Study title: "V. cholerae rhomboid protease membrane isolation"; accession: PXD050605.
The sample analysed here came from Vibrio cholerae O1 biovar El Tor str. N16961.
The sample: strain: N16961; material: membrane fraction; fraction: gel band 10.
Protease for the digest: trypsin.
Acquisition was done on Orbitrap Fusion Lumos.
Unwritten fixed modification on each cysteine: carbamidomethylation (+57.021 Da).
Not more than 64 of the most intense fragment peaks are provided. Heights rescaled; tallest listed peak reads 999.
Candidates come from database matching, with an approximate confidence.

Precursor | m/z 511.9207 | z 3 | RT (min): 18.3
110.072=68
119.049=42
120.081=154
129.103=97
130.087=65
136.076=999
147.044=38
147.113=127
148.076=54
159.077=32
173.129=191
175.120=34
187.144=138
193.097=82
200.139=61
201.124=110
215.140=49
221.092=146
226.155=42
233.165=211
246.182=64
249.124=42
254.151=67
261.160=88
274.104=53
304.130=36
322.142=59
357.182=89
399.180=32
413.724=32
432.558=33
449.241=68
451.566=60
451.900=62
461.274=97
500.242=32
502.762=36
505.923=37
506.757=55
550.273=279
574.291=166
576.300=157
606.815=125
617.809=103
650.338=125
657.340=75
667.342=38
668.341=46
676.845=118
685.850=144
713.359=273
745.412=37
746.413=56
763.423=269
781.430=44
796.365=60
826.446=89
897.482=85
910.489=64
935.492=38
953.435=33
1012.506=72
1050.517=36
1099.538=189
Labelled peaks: H immonium = 110.072; y1-H2O = 129.103; y1-NH3 = 130.087; Y immonium = 136.076; y1 = 147.113; GT internal = 159.077; LS-CO internal = 173.129; TL-CO internal = 187.144; a2 = 193.097; LS internal = 201.124; TL internal = 215.140; b2 = 221.092; y2 = 246.182; SDA internal = 274.104; b3-H2O = 304.130; b3 = 322.142; y6²⁺ = 357.182; y7²⁺ = 413.724; y8²⁺ = 449.241; y4 = 461.274; p-H2O³⁺ = 505.923; y9²⁺ = 506.757; y10²⁺ = 550.273; y5 = 576.300; y11²⁺ = 606.815; y12²⁺ = 657.340; y13-H2O²⁺ = 676.845; y13²⁺ = 685.850; y6 = 713.359; y7 = 826.446; y8 = 897.482; y9 = 1012.506; y10 = 1099.538
Candidates, best first:
  YGTLSDALHDSQVK (0.99)
Molecular formula: C66H104N18O24 | Mass error: -4.4 ppm | Bonds covered: 12 of 13 | From protein: Porin, putative (VC_1854, Q9KQZ3) | Location: 153-166 | Organism: Vibrio cholerae | Precursor neutral mass: 1532.740 Da